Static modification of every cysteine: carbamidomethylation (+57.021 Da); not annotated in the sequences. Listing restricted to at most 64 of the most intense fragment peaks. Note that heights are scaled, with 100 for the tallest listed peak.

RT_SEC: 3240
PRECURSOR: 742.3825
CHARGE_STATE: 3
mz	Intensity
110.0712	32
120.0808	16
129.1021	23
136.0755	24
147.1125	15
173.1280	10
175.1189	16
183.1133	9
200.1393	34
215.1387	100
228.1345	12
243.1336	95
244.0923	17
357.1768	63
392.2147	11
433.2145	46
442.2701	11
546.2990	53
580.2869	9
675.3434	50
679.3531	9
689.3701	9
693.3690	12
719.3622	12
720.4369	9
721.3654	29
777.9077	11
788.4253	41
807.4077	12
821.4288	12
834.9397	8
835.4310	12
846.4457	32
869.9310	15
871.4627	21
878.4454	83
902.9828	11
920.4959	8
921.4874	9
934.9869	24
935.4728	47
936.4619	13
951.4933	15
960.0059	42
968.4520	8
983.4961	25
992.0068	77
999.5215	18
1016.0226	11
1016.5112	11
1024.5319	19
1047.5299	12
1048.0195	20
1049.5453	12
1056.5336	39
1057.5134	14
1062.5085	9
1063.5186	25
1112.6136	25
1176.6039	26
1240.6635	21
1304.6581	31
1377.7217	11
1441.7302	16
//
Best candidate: IENISNLHQLQM[+15.9949]LELGSNR - fair, 70%; alternatively IENLSNLHQLQM[+15.9949]LELGSNR - speculative, 30%
Ions assigned (first sequence): 215.1387 -> a2, 243.1336 -> b2, 878.4454 -> y15++, 992.0068 -> y17++, 357.1768 -> b3, 546.2990 -> y5, 675.3434 -> y6, 935.4728 -> y8, 433.2145 -> y4, 960.0059 -> y17-CH4SO++, 788.4253 -> y7, 1056.5336 -> y18++, 200.1393 -> internal NI-CO, 846.4457 -> y15-CH4SO++, 110.0712 -> immonium H, 1304.6581 -> y11, 721.3654 -> y12++, 1176.6039 -> y10, 1063.5186 -> y9, 983.4961 -> y17-NH3++, 1112.6136 -> y10-CH4SO, 934.9869 -> y16++, 871.4627 -> y8-CH4SO, 1240.6635 -> y11-CH4SO, 1048.0195 -> y18-NH3++, 1024.5319 -> y18-CH4SO++, 999.5215 -> y9-CH4SO, 244.0923 -> internal EN, 175.1189 -> y1, 1441.7302 -> y12, 869.9310 -> y15-NH3++, 1049.5453 -> b9, 1047.5299 -> y18-H2O++, 228.1345 -> internal NI, 719.3622 -> b12++, 1377.7217 -> y12-CH4SO, 902.9828 -> y16-CH4SO++, 777.9077 -> y13++, 580.2869 -> y10-NH3++, 921.4874 -> b8, 689.3701 -> y12-CH4SO++, 834.9397 -> y14++

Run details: Species listed for the study: Homo sapiens and Mus musculus. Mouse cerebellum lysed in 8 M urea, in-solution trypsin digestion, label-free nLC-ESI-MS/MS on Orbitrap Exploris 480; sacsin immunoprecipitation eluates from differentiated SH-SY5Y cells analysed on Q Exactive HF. Experimental condition: strain: C57BL/6; material: cerebellum; genotype: Sacs knockout; extract: whole tissue lysate (8 M urea); method: Orbitrap Exploris 480. Enzyme used for proteolysis: trypsin. Spectra were acquired by HCD fragmentation.